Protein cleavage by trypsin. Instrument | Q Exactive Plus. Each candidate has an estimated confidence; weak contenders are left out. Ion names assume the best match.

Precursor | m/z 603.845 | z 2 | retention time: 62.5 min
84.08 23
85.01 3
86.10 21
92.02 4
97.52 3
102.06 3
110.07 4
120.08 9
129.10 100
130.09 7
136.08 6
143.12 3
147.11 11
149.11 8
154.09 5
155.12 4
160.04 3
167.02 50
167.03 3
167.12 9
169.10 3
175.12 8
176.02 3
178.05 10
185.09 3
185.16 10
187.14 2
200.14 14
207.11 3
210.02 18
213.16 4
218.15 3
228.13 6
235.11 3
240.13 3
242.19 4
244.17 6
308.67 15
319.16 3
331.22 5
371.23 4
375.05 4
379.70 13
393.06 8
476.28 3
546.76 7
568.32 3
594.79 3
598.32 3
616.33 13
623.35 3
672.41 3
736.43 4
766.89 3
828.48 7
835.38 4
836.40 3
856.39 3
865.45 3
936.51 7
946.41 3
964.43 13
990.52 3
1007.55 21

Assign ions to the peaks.
147.11 -> y1+; 476.28 -> y4+; 623.35 -> y5+; 736.43 -> y6+; 936.51 -> y8+; 1007.55 -> y9+; 568.32 -> y10++; 200.14 -> b2+; 129.10 -> y1-H2O+; 130.09 -> y1-NH3+; 990.52 -> y9-NH3+; 84.08 -> imm(K-NH3); 86.10 -> imm(L/I); 102.06 -> imm(E); 120.08 -> imm(F)

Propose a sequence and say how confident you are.
* AKAAEIFSNKK (99%)

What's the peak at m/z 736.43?
Identity of m/z 736.43: y6+ - the last 6 residues (IFSNKK), charge 1+.